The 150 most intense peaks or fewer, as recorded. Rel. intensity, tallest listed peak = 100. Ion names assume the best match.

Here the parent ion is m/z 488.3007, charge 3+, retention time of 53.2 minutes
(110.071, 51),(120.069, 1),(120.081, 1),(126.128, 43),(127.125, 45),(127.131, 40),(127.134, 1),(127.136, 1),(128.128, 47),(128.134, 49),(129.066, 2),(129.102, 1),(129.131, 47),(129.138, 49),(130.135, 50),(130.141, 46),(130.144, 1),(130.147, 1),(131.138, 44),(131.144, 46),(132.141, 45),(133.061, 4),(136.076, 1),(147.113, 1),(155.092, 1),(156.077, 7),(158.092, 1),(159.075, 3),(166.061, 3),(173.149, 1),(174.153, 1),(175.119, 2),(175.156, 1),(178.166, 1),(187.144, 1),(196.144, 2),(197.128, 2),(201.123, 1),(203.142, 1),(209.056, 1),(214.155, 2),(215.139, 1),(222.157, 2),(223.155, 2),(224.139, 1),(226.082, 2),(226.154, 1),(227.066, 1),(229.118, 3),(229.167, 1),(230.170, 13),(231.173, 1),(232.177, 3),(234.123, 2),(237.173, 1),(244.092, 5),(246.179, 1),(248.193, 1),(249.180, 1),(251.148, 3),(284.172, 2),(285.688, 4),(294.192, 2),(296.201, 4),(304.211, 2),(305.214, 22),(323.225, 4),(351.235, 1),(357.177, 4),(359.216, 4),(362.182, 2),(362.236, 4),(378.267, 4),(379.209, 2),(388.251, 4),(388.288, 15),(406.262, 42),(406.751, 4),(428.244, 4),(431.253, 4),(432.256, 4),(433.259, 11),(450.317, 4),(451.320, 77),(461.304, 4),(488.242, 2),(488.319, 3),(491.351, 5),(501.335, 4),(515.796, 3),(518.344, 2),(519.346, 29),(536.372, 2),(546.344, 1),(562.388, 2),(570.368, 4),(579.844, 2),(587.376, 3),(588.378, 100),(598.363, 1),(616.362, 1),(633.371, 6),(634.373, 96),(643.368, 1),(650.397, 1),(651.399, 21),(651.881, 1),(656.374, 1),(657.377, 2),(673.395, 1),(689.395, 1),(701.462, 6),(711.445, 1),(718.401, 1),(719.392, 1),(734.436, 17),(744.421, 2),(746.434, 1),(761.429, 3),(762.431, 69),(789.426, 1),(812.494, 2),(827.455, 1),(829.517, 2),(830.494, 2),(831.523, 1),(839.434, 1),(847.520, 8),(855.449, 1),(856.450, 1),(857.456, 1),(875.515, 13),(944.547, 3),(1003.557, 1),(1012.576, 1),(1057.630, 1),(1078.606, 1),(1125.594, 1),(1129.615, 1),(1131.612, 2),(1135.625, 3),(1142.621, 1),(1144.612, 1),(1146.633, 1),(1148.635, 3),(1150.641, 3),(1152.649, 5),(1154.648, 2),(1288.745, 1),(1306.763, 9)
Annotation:
451.320: y1+
588.378: y2+
701.462: y3+
351.235: y3++
829.517: y4+
944.547: y5+
1057.630: y6+
406.262: b1+
519.346: b2+
634.373: b3+
762.431: b4+
875.515: b5+
1012.576: b6+
570.368: y2-H2O+
812.494: y4-NH3+
406.751: y4-NH3++
501.335: b2-H2O+
616.362: b3-H2O+
744.421: b4-H2O+
378.267: a1+
491.351: a2+
734.436: a4+
847.520: a5+
201.123: int(ID-CO)
223.155: int(IH-CO)
229.118: int(ID)
244.092: int(DQ)
251.148: int(IH)
357.177: int(IDQ)
379.209: int(QIH)
110.071: immonium H
305.214: tag ion
126.128: reporter ion
127.125: reporter ion
127.131: reporter ion
127.134: reporter ion
127.136: reporter ion
128.128: reporter ion
128.134: reporter ion
129.131: reporter ion
129.138: reporter ion
130.135: reporter ion
130.141: reporter ion
130.144: reporter ion
130.147: reporter ion
131.138: reporter ion
131.144: reporter ion
132.141: reporter ion
Possible peptides:
#1 [TMTpro]-TIDQIHK[TMTpro] [99%]
Chemical formula: C53[13C]14H113N13[15N]4O18; Monoisotopic mass: 1461.8801 Da; Explained intensity: 82%; Bond coverage: 6 of 6; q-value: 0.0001; Source protein: Eukaryotic translation initiation factor 4 gamma 1 (Eif4g1, Q6NZJ6); Residues the ladder does not order: none

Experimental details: Taxon: Mus musculus. Sample details: material: chondrocytes; extract: total protein (unenriched); fraction: 07. Digestion of the proteins employed trypsin. Instrument: Orbitrap Fusion Lumos.